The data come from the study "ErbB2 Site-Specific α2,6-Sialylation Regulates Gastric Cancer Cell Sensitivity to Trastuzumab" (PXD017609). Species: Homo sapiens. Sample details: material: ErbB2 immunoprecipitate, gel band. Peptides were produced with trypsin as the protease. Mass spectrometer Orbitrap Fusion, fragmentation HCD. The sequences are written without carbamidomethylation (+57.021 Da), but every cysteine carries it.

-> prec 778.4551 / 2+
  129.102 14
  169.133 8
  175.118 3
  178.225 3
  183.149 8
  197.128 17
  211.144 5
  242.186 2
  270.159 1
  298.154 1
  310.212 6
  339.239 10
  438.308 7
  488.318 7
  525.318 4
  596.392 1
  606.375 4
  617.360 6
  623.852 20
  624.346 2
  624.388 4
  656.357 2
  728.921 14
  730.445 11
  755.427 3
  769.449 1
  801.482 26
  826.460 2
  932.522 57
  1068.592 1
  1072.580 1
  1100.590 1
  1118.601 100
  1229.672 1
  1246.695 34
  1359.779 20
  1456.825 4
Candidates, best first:
1) VPIKWMALESILR	near certain, 99%
PTMs: none
Intensity explained: 95%
Bonds covered: 10 of 12
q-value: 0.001
From protein: Receptor tyrosine-protein kinase erbB-2 (ERBB2, P04626)
Residues: 884-896
Neutral mass: 1554.896 Da
Order not shown by the fragments: S10-L12
Assigned peaks: 169.13 a2, 175.12 y1, 183.15 int PI-CO, 197.13 b2, 211.14 int PI, 242.19 int IK, 310.21 b3, 339.24 int PIK, 438.31 b4, 488.32 y4, 525.32 int PIKW, 596.39 a5, 606.38 b5-H2O, 617.36 y5, 623.85 y10^2+, 624.39 b5, 656.36 int PIKWM, 728.92 y12^2+, 730.45 y6, 755.43 b6, 769.45 parent-H2O^2+, 801.48 y7, 826.46 b7, 932.52 y8, 1068.59 b9, 1100.59 y9-H2O, 1118.60 y9, 1229.67 y10-NH3, 1246.70 y10, 1359.78 y11, 1456.83 y12